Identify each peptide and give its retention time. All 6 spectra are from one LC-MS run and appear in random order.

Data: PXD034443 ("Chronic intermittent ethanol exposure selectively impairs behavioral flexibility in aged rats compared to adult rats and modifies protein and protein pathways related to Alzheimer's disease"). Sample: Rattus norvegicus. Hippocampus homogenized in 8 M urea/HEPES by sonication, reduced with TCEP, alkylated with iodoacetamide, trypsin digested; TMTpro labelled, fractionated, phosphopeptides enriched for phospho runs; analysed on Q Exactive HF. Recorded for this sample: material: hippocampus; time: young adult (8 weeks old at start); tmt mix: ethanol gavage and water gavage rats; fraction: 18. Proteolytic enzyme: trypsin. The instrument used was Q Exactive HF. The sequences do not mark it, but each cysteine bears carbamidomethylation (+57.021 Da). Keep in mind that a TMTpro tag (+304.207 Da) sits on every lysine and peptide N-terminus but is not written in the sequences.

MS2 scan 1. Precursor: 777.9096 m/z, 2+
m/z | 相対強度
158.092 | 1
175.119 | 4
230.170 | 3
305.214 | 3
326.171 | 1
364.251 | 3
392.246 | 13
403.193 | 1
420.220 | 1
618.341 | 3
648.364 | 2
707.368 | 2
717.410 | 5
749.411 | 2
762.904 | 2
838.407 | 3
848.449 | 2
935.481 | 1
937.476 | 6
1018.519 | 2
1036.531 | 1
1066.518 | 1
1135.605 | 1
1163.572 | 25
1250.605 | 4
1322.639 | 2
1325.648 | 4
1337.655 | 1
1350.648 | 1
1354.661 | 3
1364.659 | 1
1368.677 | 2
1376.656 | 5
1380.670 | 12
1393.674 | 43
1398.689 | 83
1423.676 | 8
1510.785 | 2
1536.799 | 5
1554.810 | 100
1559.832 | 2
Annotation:
1554.810  p
1163.572  y11
392.246  b1
937.476  y9
717.410  b4
175.119  y1
618.341  b3
838.407  y8
305.214  intact tag
364.251  a1
848.449  b5
707.368  y7
1018.519  b7-18
1036.531  b7
326.171  PEV internal
420.220  y4
935.481  b6
1066.518  y10
1135.605  b8
158.092  y1-17
403.193  y4-17
Suggested sequence: SPEVMSTVSGTR, confident, 99%
RT (min): 36.9

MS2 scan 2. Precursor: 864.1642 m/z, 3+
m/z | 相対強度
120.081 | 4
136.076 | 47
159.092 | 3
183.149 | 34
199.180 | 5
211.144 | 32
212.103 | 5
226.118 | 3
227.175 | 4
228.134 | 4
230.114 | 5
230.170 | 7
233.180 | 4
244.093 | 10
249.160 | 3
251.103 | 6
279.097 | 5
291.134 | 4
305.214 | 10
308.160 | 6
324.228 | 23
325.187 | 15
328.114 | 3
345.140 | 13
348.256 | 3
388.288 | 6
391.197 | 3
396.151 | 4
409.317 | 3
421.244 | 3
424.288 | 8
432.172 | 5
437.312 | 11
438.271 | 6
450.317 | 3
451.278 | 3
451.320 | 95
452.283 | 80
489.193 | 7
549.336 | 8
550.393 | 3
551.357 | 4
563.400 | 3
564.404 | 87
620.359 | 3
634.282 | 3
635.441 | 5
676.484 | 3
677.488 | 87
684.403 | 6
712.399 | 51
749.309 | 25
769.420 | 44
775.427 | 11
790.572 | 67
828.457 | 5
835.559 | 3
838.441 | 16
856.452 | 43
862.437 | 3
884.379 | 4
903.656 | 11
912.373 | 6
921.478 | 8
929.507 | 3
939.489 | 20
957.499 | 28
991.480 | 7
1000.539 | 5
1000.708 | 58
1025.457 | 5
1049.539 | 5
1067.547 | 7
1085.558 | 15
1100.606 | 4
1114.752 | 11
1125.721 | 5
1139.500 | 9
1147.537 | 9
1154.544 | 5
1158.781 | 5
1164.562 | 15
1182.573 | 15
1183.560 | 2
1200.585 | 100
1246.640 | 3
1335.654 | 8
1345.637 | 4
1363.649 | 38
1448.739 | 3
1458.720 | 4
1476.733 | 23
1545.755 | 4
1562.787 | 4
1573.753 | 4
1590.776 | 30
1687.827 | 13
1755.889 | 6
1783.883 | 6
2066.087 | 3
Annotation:
1200.585  b8
451.320  y1
677.488  y3
564.404  y2
452.283  b1
790.572  y4
1000.708  y6
712.399  b3
136.076  imm Y
769.420  b4
856.452  b5
1363.649  b9
183.149  PI-28 internal
211.144  PI internal
1590.776  b11
957.499  b6
1476.733  b10
324.228  PII internal
939.489  b6-18
838.441  b5-18
1085.558  b7
325.187  LNP internal
1182.573  b8-18
345.140  TQD internal
1687.827  b12
437.312  PIIL internal
903.656  y5
1114.752  y7
244.093  QD internal
305.214  intact tag
424.288  a1
1335.654  a9
549.336  b2
1067.547  b7-18
438.271  LNPI internal
251.103  DY-28 internal
1783.883  b13-17
684.403  a3
212.103  NP internal
279.097  DY internal
230.114  TQ internal
199.180  II-28 internal
432.172  STQD internal
828.457  a5
120.081  imm F
227.175  II internal
1573.753  b11-17
228.134  LN internal
1345.637  b9-18
1562.787  a11
1458.720  b10-18
634.282  PYGSTQ internal
391.197  YLN internal
1448.739  a10
929.507  a6
550.393  PIILI internal
1183.560  b8-17
Suggested sequence: FPYGSTQDYLNPIILIK, confident, 99%
Likely co-fragmented peptide: INQDPQVM(ox)LAPLISIALK/3 at m/z 863.52, with y3 635.441, b4 775.427, y5 835.559, b6 1000.539, y8 1158.781, b8 1246.640
RT (min): 101.7

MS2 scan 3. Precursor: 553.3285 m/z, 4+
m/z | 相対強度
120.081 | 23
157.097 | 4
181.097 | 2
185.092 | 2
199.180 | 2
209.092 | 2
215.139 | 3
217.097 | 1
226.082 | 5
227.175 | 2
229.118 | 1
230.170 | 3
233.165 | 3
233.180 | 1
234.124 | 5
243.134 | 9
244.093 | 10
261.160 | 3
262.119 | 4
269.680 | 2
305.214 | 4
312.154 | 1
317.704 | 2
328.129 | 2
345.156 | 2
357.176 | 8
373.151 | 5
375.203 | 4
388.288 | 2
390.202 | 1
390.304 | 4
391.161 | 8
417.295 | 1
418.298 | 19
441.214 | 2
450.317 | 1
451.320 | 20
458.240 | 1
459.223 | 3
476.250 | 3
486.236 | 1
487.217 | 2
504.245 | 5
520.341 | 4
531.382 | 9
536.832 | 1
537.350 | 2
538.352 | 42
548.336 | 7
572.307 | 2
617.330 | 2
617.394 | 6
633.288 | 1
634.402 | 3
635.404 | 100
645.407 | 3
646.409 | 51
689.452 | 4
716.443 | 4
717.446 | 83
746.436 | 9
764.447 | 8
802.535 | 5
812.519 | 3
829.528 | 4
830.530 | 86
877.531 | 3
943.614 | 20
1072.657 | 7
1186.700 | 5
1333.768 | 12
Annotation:
635.404  y3
830.530  b5
717.446  b4
646.409  b3
538.352  y2
120.081  imm F
451.320  y1
943.614  b6
418.298  b1
1333.768  b9
244.093  EN internal
746.436  y4-18
243.134  IE internal
531.382  b2
391.161  ENF internal
764.447  y4
357.176  IEN internal
1072.657  b7
617.394  y3-18
802.535  a5
234.124  NF-28 internal
226.082  EN-18 internal
373.151  ENF-18 internal
504.245  IENF internal
1186.700  b8
262.119  NF internal
375.203  NFL internal
520.341  y2-18
390.304  a1
157.097  PS-28 internal
305.214  intact tag
689.452  a4
233.165  FL-28 internal
812.519  b5-18
877.531  y5
261.160  FL internal
215.139  IE-28 internal
185.092  PS internal
269.680  y2(2+)
199.180  LI-28 internal
227.175  LI internal
390.202  FLE internal
229.118  ID internal
Suggested sequence: LIDALIENFLEPSK, confident, 99%
RT (min): 106.9

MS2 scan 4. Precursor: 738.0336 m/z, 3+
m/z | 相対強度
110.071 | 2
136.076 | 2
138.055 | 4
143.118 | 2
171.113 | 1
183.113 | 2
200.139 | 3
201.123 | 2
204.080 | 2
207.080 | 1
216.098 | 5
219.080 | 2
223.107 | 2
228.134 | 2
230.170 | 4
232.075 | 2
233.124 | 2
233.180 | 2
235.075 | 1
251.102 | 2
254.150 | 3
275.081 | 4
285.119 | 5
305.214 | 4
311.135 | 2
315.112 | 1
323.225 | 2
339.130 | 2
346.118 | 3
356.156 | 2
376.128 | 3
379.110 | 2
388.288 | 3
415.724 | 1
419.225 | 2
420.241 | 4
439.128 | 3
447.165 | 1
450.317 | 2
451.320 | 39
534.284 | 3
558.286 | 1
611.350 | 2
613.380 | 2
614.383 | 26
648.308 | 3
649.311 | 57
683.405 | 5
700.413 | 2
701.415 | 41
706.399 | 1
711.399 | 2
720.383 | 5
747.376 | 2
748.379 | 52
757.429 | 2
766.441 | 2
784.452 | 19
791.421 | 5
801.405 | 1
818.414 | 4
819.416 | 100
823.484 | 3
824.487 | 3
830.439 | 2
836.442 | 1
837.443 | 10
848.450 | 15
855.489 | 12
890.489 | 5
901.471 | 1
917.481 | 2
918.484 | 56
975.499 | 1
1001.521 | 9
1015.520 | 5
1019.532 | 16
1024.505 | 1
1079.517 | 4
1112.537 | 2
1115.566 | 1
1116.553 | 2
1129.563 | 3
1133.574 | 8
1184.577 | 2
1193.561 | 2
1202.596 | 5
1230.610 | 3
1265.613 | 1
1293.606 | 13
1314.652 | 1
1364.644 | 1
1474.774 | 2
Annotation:
819.416  b5
649.311  b3
918.484  b6
748.379  b4
701.415  y3
451.320  y1
614.383  y2
784.452  y4-64
1019.532  b7
848.450  y4
1293.606  b9
855.489  y5-64
1001.521  b7-18
1133.574  b8
683.405  y3-18
1015.520  y6-64
890.489  a6
791.421  a5
720.383  a4
216.098  TN internal
1079.517  y6
420.241  b1
305.214  intact tag
275.081  NC internal
1230.610  y8-64
1129.563  y7-64
534.284  b2
376.128  TNC internal
346.118  NCA internal
223.107  SY-28 internal
1193.561  y7
136.076  imm Y
201.123  VT internal
379.110  CAM(ox) internal
232.075  CA internal
830.439  y4-18
143.118  VA-28 internal
219.080  AM(ox) internal
183.113  VT-18 internal
251.102  SY internal
204.080  CA-28 internal
1116.553  b8-17
801.405  b5-18
235.075  M(ox)S internal
171.113  VA internal
447.165  TNCA internal
1115.566  b8-18
207.080  M(ox)S-28 internal
1265.613  a9
1364.644  b10
415.724  y4-18(2+)
Suggested sequence: DNDVAVTNCAM(ox)SYK, confident, 99%
RT (min): 48.5

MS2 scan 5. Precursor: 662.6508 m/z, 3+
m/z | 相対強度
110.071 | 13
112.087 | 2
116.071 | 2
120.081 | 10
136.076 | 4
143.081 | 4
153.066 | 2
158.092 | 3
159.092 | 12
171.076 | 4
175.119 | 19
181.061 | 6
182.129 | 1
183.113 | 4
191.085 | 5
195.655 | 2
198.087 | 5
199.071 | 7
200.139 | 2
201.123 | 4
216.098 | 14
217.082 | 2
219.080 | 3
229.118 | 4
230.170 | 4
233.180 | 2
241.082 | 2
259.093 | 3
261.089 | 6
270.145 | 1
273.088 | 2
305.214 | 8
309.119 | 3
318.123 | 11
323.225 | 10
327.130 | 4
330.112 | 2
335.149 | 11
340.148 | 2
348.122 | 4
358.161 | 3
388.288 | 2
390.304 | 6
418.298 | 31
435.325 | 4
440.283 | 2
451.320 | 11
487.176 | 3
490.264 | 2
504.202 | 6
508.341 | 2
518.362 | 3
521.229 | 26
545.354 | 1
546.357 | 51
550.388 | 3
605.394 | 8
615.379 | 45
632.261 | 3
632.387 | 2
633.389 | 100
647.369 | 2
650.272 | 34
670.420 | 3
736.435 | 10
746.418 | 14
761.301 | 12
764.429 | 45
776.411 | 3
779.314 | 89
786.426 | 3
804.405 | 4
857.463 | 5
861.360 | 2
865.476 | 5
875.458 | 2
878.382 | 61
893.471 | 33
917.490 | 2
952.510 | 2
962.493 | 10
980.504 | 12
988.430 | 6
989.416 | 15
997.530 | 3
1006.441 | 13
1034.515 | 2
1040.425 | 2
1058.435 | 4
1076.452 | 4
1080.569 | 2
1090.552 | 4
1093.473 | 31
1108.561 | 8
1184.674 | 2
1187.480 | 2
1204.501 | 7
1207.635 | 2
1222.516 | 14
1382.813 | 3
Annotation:
633.389  b3
779.314  y5
878.382  y6
546.357  b2
764.429  b4
615.379  b3-18
650.272  y4
893.471  b5
418.298  b1
1093.473  y8
521.229  y3
175.119  y1
989.416  y7-17
216.098  QS internal
1222.516  y9
746.418  b4-18
1006.441  y7
159.092  imm W
980.504  b6
761.301  y5-18
318.123  y2-17
335.149  y2
962.493  b6-18
736.435  a4
305.214  intact tag
1108.561  b7
605.394  a3
1204.501  y9-18
199.071  ES-18 internal
261.089  ME internal
390.304  a1
504.202  y3-17
988.430  y7-18
191.085  SM-28 internal
865.476  a5
198.087  QS-18 internal
1090.552  b7-18
348.122  SME internal
229.118  VE internal
1076.452  y8-17
201.123  VE-28 internal
259.093  EE internal
219.080  SM internal
632.261  y4-18
158.092  y1-17
518.362  a2
358.161  VEE internal
330.112  SME-18 internal
875.458  b5-18
1207.635  b8
1080.569  a7
241.082  EE-18 internal
340.148  VEE-18 internal
861.360  y6-17
952.510  a6
112.087  imm R-17
217.082  ES internal
Suggested sequence: LQSMESQVEEWCR, confident, 99%
RT (min): 74.4

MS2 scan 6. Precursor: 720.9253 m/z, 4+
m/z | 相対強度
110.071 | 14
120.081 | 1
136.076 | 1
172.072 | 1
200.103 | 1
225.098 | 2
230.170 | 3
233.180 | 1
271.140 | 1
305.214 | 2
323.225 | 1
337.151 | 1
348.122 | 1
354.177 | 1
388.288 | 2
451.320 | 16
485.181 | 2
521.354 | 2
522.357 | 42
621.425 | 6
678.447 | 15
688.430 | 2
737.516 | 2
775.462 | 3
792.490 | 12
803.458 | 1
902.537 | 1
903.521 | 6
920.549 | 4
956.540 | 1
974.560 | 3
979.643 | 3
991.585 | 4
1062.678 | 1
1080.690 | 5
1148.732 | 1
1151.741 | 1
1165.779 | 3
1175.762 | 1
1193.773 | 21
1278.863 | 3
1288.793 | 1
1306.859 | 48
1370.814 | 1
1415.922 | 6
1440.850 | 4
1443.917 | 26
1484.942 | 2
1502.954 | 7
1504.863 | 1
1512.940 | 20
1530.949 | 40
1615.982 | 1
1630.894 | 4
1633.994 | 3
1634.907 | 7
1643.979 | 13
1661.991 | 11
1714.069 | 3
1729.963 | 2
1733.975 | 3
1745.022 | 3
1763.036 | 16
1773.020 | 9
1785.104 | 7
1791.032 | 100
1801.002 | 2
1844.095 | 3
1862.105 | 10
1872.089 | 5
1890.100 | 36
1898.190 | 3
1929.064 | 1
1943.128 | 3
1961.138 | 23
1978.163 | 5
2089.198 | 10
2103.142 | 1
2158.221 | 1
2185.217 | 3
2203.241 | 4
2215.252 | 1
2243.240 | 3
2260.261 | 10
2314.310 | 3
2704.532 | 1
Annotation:
1791.032  b10
1306.859  b6
522.357  y2
1530.949  b8
1890.100  b11
1443.917  b7
1961.138  b12
1193.773  b5
1512.940  b8-18
1763.036  a10
451.320  y1
678.447  y4
110.071  imm H
1643.979  b9-18
792.490  y5
1661.991  b9
2260.261  b15
1862.105  a11
2089.198  b13
1773.020  b10-18
1502.954  a8
621.425  y3
1415.922  a7
903.521  y6-17
1080.690  b4
1872.089  b11-18
991.585  y7
920.549  y6
2203.241  b14
1440.850  p(2+)
1633.994  a9
2185.217  b14-18
979.643  b3
1165.779  a5
1943.128  b12-18
775.462  y5-17
2243.240  b15-17
974.560  y7-17
1278.863  a6
305.214  intact tag
485.181  HSME internal
1801.002  y14
737.516  b1
225.098  HS internal
172.072  NG internal
271.140  NGV internal
348.122  SME internal
1062.678  b4-18
200.103  AQ internal
1175.762  b5-18
Suggested sequence: KLETLLHSMEVAQNGVAK, confident, 99%
RT (min): 79.2